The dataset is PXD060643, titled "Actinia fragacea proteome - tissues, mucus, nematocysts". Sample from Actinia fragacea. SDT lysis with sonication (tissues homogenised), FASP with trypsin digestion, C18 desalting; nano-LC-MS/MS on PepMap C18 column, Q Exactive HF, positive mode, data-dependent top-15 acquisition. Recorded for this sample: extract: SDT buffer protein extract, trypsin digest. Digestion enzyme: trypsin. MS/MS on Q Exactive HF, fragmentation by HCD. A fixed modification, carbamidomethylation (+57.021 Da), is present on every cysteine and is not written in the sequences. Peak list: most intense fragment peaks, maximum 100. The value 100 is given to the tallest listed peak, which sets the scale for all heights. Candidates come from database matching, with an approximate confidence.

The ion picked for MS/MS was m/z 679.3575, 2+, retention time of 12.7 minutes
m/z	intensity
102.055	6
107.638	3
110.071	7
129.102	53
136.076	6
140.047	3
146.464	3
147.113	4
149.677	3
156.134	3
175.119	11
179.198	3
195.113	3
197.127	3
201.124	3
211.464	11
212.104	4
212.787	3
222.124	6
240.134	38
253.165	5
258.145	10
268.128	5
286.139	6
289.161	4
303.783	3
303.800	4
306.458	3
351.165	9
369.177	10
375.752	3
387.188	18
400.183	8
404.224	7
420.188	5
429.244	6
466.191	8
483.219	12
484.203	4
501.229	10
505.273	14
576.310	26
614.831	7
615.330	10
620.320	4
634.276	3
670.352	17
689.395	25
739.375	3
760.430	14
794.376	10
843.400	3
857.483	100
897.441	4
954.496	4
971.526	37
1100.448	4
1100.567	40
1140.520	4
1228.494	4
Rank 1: EKENPALATTQR (0.99)
Chemical formula: C56H96N18O21
Monoisotopic mass: 1356.6997 Da
Mass error: +0.5 ppm
Bonds covered: 10 of 11
Explained peaks: {"a_1": 102.055, "y_1": 175.119, "int NP": 212.104, "b_2-18": 240.134, "b_2": 258.145, "b_3-18": 369.177, "b_3": 387.188, "y_3": 404.224, "y_8^2": 429.244, "b_4-18": 483.219, "b_4-17": 484.203, "b_4": 501.229, "y_4": 505.273, "y_5": 576.310, "y_11^2": 614.831, "y_11^2 M+1": 615.330, "prec-18^2": 670.352, "y_6": 689.395, "y_7": 760.430, "y_8": 857.483, "b_9": 954.496, "y_9": 971.526, "y_10": 1100.567}